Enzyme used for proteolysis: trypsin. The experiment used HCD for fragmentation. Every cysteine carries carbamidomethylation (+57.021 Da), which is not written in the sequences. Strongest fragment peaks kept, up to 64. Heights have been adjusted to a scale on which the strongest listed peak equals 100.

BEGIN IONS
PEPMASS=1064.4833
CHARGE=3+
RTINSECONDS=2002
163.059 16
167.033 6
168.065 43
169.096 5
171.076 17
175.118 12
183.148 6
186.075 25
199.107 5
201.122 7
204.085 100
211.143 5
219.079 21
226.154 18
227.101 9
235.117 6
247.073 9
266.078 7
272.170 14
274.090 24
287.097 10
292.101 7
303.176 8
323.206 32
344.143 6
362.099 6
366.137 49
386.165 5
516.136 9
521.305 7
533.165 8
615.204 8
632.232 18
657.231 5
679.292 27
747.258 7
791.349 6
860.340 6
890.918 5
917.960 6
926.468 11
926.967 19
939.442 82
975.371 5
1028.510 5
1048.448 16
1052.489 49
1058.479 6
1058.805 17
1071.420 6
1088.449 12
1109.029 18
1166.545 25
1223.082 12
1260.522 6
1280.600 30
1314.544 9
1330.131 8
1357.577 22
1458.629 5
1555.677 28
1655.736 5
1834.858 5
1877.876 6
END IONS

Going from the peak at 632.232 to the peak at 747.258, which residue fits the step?
The gap amounts to 115.026; the matching residue is aspartate (D) at residue mass 115.027.

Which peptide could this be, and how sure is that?
DMDGNVDIDLPEPPKPTPPDQETEEEQR, 0.99

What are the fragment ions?
y16²⁺ 939.442, y18²⁺ 1052.489, int(PPK) 323.206, y22²⁺ 1280.600, y13 1555.677, y11²⁺ 679.292, y20²⁺ 1166.545, y11 1357.577, a2 219.079, y19²⁺ 1109.029, b6 632.232, int(PK) 226.154, parent-NH3³⁺ 1058.805, y8 1048.448, b10 1088.449, y1 175.118, y21²⁺ 1223.082, int(DGN) 287.097, b12 1314.544, b2 247.073, b5-NH3 516.136, int(PE) 227.101, y23²⁺ 1330.131, y2 303.176, b5 533.165, b6-NH3 615.204, b7 747.258, int(PPKPT) 521.305, b3 362.099, parent-H2O³⁺ 1058.479, y10 1260.522, int(DID) 344.143, b8 860.340, b10-NH3 1071.420, y16 1877.876, y6 791.349, int(LP-CO) 183.148, int(LP) 211.143, b9 975.371, int(PT) 199.107, b17 1834.858, y12 1458.629, int(DGNV) 386.165, y15²⁺ 890.918